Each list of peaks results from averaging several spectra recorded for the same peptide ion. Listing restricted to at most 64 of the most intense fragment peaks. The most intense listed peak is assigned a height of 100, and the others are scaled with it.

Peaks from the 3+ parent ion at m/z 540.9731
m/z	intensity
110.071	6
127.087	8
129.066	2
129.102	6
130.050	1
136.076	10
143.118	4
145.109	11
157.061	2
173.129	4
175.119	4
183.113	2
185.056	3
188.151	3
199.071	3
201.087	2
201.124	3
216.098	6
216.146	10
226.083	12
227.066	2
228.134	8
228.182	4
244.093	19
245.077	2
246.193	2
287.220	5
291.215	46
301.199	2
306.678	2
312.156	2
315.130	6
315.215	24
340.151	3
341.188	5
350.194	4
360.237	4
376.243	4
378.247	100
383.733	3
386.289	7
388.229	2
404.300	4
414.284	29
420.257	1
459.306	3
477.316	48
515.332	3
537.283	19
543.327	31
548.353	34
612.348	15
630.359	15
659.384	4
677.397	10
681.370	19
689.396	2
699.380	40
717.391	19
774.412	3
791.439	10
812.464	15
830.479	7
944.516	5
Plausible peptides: {"(+144.10)-AVVESSLNEAVSK(+144.10)": "almost certain"}
Molecular formula: C64[13C]6H121N17[15N]2O24
Monoisotopic mass: 1619.8974 Da
Share of listed intensity explained: 81%
Order not fixed by the main ion series: none
Interpreted peaks: y1 +K(+144.10) 291.215; y2 +S 378.247; y3 +V 477.316; y4 +A 548.353; y5 +E 677.397; y6 +N 791.439; b1 +(+144.10)-A 216.146; b2 +V 315.215; b3 +V 414.284; b4 +E 543.327; b5 +S 630.359; b6 +S 717.391; b7 +L 830.479; b8 +N 944.516; y2-H2O 360.237; y3-H2O 459.306; y5-H2O 659.384; y6-NH3 774.412; b5-H2O 612.348; b6-H2O 699.380; b7-H2O 812.464; a1 188.151; a2 287.220; a3 386.289; a4 515.332; a6 689.396; SL-CO internal 173.129; SL-H2O internal 183.113; EA internal 201.087; SL internal 201.124; NE-CO internal 216.098; NE-H2O internal 226.083; LN internal 228.134; NE internal 244.093; NEA internal 315.130; intact tag 145.109

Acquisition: The sample material stems from Plasmodium falciparum. Tandem mass spectra were obtained by HCD.